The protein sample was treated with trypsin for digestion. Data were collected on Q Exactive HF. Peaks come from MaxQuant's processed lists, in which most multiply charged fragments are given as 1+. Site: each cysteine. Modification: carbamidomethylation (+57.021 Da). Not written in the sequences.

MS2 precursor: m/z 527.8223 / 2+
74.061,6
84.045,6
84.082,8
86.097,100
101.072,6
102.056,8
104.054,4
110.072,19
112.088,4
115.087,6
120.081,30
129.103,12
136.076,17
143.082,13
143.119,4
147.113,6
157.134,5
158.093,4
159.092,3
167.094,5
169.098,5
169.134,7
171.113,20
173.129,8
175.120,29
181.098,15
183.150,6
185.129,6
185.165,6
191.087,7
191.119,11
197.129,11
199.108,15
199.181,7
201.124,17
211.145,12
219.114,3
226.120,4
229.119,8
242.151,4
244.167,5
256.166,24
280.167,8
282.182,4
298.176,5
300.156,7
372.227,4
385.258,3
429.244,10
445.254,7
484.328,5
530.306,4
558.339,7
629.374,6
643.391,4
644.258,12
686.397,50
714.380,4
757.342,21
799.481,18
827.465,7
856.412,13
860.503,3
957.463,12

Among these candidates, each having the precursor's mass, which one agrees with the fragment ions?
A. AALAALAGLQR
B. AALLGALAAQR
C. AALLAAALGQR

AALLGALAAQR, option B. The b and y ions that match come to 4 for A, 8 for B and 5 for C.

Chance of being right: 99%
Fragment ions: 84.045 (imm. Q-NH3), 86.097 (imm. L/I), 101.072 (imm. Q), 112.088 (imm. R-NH3), 115.087 (a2), 143.082 (b2), 158.093 (y1-NH3), 175.120 (y1), 242.151 (internal-LGA), 256.166 (b3), 445.254 (y4), 558.339 (y5), 629.374 (y6), 686.397 (y7), 799.481 (y8)